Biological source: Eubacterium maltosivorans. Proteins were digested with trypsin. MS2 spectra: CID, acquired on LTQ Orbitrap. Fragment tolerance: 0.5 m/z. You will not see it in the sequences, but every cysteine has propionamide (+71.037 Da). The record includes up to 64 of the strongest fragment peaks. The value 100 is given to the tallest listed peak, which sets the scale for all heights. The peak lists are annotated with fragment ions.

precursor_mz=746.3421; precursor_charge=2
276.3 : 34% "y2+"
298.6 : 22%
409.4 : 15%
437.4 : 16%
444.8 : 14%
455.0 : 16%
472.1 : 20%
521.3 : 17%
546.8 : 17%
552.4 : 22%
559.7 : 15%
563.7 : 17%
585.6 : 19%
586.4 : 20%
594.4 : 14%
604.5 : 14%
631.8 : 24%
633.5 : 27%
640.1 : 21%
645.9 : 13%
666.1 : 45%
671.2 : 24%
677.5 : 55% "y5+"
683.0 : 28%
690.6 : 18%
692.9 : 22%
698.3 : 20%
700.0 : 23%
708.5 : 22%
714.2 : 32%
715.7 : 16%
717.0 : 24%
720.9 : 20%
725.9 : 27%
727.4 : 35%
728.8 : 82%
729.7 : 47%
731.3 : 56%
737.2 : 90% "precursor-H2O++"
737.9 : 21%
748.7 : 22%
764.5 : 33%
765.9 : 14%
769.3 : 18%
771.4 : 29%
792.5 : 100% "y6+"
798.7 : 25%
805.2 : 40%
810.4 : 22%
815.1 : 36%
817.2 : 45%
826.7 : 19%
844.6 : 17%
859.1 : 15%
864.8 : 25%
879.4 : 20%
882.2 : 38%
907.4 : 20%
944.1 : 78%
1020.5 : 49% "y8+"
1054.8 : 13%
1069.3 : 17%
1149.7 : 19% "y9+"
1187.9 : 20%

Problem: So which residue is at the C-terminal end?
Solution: Arginine, i.e. R.

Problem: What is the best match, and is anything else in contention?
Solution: DNIEDLDNCITR - 98%

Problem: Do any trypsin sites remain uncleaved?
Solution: None.

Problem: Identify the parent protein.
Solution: PTS glucose transporter subunit IIA (CPZ25_020425, A0A4P9CF28), residues 500 to 511.

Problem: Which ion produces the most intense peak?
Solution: That peak, m/z 792.5, is y6+: the last 6 residues (DNCITR), charge 1+.

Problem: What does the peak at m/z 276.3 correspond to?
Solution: m/z 276.3 is labelled y2+, which refers to the last 2 residues (TR), charge 1+.